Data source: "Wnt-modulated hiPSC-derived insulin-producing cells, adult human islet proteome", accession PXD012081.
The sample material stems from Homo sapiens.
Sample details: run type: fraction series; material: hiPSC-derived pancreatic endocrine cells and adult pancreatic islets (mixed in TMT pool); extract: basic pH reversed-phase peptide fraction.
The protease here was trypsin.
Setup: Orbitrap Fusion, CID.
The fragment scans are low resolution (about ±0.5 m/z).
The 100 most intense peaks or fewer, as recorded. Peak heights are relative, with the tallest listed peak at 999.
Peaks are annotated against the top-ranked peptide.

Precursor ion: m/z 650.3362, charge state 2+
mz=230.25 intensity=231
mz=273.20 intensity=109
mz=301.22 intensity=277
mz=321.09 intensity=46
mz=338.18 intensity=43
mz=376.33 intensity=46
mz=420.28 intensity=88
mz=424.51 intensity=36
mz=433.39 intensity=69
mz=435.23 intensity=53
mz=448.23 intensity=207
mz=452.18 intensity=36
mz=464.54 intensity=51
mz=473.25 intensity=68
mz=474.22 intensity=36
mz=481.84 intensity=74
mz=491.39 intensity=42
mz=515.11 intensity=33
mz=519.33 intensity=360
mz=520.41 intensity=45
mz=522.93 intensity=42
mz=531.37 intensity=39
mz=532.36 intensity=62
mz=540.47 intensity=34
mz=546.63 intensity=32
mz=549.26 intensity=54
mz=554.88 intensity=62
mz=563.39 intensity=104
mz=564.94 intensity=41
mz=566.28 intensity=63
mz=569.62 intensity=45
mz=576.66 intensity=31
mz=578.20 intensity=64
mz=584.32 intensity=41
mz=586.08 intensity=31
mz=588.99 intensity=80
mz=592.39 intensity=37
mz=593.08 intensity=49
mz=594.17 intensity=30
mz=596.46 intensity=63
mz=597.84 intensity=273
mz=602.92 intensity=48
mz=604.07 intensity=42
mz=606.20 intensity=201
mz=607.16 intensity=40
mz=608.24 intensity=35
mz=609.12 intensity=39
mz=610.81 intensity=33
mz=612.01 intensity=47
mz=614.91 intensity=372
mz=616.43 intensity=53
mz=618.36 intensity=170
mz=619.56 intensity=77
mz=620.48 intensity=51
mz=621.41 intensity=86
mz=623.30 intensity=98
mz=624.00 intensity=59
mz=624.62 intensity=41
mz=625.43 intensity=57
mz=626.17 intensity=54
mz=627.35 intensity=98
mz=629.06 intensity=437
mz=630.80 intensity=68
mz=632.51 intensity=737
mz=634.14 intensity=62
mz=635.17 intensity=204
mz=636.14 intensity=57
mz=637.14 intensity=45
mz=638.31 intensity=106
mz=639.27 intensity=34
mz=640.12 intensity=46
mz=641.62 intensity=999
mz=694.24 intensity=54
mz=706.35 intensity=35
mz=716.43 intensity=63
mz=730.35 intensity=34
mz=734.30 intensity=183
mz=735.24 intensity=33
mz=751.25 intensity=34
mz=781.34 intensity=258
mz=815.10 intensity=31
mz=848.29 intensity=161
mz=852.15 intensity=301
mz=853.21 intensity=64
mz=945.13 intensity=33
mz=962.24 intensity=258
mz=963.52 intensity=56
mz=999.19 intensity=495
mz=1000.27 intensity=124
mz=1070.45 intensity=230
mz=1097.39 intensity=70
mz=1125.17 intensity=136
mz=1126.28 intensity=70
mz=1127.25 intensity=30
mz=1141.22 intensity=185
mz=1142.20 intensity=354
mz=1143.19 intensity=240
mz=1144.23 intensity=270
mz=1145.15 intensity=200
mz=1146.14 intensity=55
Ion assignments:
| m/z | ion |
|---|---|
| 338.18 | y(2) +YR |
| 452.18 | y(3) +N |
| 694.24 | y(5) +QN |
| 781.34 | y(6) +S |
| 852.15 | y(7) +A |
| 999.19 | y(8) +F |
| 301.22 | b(1) +[TMT6plex]-A |
| 448.23 | b(2) +F |
| 519.33 | b(3) +A |
| 606.20 | b(4) +S |
| 734.30 | b(5) +Q |
| 848.29 | b(6) +N |
| 962.24 | b(7) +N |
| 1125.17 | b(8) +Y |
| 273.20 | a(1) |
| 420.28 | a(2) |
| 641.62 | parent-H2O++ |
| 520.41 | b(3) iso1 |
| 607.16 | b(4) iso1 |
| 735.24 | b(5) iso1 |
| 853.21 | y(7) iso1 |
| 1000.27 | y(8) iso1 |
| 1126.28 | b(8) iso1 |
Interpretation: [TMT6plex]-AFASQNNYR
Confidence: 99%
PTMs: a TMT 6/10/11-plex tag on the N-terminus; Chemical formula: C54[13C]4H87N16[15N]O17; Theoretical neutral mass: 1298.6570 Da; Intensity explained: 39%; Bond coverage: 8 of 8; Organism: Homo sapiens; Precursor neutral mass: 1298.658 Da; Order taken from the database: none